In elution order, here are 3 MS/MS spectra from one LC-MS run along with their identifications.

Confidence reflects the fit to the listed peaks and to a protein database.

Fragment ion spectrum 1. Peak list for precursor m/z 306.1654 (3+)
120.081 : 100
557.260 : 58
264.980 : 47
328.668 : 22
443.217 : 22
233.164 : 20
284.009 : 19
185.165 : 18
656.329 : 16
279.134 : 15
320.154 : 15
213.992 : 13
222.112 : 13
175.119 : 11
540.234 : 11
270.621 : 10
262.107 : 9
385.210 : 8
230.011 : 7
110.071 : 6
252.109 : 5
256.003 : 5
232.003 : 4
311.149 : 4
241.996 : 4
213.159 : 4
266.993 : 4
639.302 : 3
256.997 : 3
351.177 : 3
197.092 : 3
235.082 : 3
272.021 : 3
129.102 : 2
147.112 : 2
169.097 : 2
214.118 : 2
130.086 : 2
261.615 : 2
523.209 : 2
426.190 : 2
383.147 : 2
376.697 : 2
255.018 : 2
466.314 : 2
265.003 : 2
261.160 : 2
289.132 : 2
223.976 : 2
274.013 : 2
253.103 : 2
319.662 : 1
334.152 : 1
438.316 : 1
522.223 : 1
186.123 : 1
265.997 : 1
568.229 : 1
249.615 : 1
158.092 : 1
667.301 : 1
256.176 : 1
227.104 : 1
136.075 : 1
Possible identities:
#1 FIVNHMR - 0.99
Chemical formula: C41H65N13O9S
Explained intensity: 69%
Taxon: Homo sapiens
Residues whose order the peaks leave open: H5-M6
Peak identities:
110.07 → H immonium
120.08 → F immonium
158.09 → y(1)-NH3
175.12 → y(1)
185.17 → IV-CO internal
186.12 → VN-CO internal
213.16 → IV internal
214.12 → VN internal
222.11 → y(3)++
233.16 → a(2)
252.11 → NH internal
261.16 → b(2)
270.62 → y(4)-NH3++
279.13 → y(4)++
289.13 → y(2)-NH3
320.15 → y(5)-NH3++
328.67 → y(5)++
351.18 → VNH internal
376.70 → y(6)-NH3++
383.15 → NHM internal
385.21 → y(6)++
426.19 → y(3)-NH3
443.22 → y(3)
540.23 → y(4)-NH3
557.26 → y(4)
639.30 → y(5)-NH3
656.33 → y(5)

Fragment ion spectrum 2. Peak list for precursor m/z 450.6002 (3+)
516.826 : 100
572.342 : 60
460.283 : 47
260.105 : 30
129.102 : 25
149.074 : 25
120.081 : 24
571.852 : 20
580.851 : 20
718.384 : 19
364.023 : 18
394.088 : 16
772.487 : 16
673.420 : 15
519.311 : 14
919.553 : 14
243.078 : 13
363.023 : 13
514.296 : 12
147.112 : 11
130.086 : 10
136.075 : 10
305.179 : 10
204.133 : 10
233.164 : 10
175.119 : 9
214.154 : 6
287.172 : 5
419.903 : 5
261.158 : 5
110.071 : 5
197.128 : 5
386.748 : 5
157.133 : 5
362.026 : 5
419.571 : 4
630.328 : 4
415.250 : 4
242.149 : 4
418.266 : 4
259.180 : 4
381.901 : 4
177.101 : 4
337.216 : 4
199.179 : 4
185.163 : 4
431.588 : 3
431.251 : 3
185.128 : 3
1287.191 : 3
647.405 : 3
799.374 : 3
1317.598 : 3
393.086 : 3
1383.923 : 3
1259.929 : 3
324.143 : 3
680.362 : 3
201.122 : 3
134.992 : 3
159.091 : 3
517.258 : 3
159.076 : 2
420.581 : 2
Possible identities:
#1 [+42.0106]-FQLFVLERKK - 0.90
Chemical formula: C65H104N16O15
Explained intensity: 49%
Residues whose order the peaks leave open: L6-K9
Peak identities:
120.08 → F immonium
130.09 → y(1)-NH3
147.11 → y(1)
261.16 → LF internal
337.22 → y(5)++
386.75 → y(6)++
460.28 → y(7)++
516.83 → y(8)++
571.85 → y(9)-H2O++
572.34 → y(9)-NH3++
580.85 → y(9)++
673.42 → y(5)
772.49 → y(6)
919.55 → y(7)

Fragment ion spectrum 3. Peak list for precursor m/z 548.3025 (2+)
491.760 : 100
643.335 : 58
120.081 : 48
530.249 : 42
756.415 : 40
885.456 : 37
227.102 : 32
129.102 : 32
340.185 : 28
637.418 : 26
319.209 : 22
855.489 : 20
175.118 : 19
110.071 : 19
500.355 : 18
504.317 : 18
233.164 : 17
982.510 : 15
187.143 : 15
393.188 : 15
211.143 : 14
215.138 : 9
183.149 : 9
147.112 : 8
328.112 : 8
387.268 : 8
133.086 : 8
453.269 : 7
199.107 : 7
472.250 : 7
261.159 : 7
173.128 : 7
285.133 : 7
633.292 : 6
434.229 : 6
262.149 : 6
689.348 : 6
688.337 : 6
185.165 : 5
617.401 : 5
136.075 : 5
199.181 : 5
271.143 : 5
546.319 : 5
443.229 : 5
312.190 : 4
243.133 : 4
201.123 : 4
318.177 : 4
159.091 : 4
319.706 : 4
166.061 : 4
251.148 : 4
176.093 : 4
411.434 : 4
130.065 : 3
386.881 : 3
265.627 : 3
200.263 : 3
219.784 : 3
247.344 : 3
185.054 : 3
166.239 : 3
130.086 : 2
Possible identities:
#1 LPELLHMSR - 0.99
Chemical formula: C48H82N14O13S
Explained intensity: 56%
Taxon: Homo sapiens
Residues whose order the peaks leave open: none
Peak identities:
110.07 → H immonium
175.12 → y(1)
183.15 → a(2)
199.11 → PE-CO internal
211.14 → b(2)
215.14 → EL-CO internal
227.10 → PE internal
243.13 → EL internal
251.15 → LH internal
262.15 → y(2)
265.63 → y(4)++
312.19 → a(3)
340.19 → b(3)
393.19 → y(3)
434.23 → y(7)-H2O++
443.23 → y(7)++
453.27 → b(4)
491.76 → y(8)++
530.25 → y(4)
643.34 → y(5)
756.42 → y(6)
885.46 → y(7)
982.51 → y(8)

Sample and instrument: The material is from Homo sapiens. Peptides were fragmented with HCD.